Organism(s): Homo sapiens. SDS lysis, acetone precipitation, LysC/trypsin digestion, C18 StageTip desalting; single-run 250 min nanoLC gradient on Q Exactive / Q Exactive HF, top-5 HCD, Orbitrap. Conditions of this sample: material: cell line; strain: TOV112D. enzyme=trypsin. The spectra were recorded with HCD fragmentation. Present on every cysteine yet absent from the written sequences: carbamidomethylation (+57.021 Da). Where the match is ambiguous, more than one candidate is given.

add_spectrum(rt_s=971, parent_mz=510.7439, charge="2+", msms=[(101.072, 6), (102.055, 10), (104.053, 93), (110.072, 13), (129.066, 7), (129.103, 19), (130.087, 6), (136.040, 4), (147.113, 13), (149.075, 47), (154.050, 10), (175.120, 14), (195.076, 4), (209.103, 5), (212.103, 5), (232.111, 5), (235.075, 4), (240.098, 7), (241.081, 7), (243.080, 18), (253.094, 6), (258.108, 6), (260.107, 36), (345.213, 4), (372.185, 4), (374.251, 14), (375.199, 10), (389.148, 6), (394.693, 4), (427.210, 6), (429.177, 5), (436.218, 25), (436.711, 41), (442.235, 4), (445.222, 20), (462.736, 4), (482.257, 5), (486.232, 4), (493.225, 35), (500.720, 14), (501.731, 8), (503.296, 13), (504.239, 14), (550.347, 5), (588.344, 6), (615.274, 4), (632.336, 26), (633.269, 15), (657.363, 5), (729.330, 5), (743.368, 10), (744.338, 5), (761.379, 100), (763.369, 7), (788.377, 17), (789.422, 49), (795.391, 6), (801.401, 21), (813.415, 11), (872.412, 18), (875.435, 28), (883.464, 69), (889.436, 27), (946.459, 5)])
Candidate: MQEEEARK
Match probability: 0.99
Could also be: n/a
Theoretical neutral mass: 1019.4706 Da
Precursor mass error: +2.6 ppm
Matched intensity: 53%
Bond coverage: 6 of 7
Source protein: Protein scribble homolog (SCRIB, Q14160)
Measured neutral mass: 1019.473 Da
Residues the ladder does not order: A6-R7
Ion assignments: 101.072 = imm. Q, 102.055 = imm. E, 104.053 = imm. M, 129.103 = y1-H2O, 130.087 = y1-NH3, 147.113 = y1, 232.111 = a2, 240.098 = internal QE-H2O, 243.080 = b2-NH3, 258.108 = internal QE, 260.107 = b2, 372.185 = y6-H2O++, 374.251 = y3, 389.148 = b3, 429.177 = b7-NH3++, 436.218 = y7-H2O++, 436.711 = y7-NH3++, 445.222 = y7++, 486.232 = internal EEAR, 501.731 = p-H2O++, 503.296 = y4, 632.336 = y5, 743.368 = y6-H2O, 761.379 = y6, 872.412 = y7-NH3, 889.436 = y7